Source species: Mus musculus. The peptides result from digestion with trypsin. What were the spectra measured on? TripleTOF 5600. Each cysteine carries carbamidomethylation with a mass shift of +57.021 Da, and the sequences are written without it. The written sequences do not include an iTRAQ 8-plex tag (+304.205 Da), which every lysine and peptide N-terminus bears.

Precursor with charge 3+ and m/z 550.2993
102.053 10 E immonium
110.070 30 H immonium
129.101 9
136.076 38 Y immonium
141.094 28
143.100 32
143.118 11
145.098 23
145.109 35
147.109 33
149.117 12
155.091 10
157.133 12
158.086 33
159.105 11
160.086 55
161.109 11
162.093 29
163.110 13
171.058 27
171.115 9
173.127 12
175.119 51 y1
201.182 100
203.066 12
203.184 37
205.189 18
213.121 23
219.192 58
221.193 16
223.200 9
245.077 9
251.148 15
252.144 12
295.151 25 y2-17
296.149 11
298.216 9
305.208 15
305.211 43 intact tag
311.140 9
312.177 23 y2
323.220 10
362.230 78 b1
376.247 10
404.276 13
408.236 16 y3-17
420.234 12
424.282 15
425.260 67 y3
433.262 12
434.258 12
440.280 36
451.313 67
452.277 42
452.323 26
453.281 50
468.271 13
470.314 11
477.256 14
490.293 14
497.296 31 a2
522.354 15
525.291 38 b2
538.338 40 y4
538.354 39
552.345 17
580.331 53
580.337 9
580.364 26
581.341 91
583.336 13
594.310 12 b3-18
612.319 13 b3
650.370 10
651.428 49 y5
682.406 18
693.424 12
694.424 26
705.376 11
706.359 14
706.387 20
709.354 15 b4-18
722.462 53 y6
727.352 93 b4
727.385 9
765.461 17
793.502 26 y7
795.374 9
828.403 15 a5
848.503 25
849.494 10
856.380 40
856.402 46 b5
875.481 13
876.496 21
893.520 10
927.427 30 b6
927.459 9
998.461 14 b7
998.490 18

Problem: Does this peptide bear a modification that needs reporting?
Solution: The answer is no.

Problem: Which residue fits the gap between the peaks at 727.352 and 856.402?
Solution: The two peaks differ by 129.050; this matches glutamate (E), residue mass 129.043.

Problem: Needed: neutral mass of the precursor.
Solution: Evaluating 3 × (m/z − 1.00728) gives 1647.876 Da.

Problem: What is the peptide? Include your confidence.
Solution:
1. GYSDEAALILHR - 0.99

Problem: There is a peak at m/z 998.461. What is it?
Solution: At m/z 998.461: b7, corresponding to the first 7 residues (GYSDEAA), charge 1+.